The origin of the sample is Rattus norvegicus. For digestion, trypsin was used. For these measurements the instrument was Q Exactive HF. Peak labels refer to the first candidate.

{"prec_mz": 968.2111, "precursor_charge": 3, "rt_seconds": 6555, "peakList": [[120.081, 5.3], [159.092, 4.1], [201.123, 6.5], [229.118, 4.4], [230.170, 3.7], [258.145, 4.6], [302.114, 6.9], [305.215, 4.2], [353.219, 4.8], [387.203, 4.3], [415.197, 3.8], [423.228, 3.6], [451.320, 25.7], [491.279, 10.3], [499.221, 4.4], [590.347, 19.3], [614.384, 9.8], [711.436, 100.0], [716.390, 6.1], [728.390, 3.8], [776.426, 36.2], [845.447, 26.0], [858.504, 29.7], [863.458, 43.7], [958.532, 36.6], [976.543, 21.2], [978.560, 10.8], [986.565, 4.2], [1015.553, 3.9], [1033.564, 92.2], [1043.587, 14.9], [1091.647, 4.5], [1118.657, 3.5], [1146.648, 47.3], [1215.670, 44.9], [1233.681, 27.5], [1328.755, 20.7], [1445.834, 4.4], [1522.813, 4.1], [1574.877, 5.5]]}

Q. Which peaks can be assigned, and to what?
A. {"120.081": "immonium F", "159.092": "immonium W", "201.123": "int. SL", "229.118": "int. VE", "258.145": "int. SLG", "305.215": "whole tag", "387.203": "int. WSL", "451.320": "y1", "491.279": "b2", "590.347": "b3", "614.384": "y2", "711.436": "y3", "776.426": "b4", "845.447": "b5-H2O", "858.504": "y4", "863.458": "b5", "958.532": "b6-H2O", "976.543": "b6", "986.565": "y5", "1015.553": "b7-H2O", "1033.564": "b7", "1043.587": "y6", "1118.657": "a8", "1146.648": "b8", "1215.670": "y8", "1233.681": "b9", "1328.755": "y9", "1445.834": "b11", "1574.877": "b12"}

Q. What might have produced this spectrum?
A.
  [+304.2071]-ADVWSLGISLVELATGQFPYK[+304.2071] (prob. 99%)

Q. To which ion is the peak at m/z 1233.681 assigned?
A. You are looking at b9 at m/z 1233.681, which corresponds to the first 9 residues (ADVWSLGIS), charge 1+.

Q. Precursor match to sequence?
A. The computed m/z is 968.2119; the error is therefore -0.8 ppm.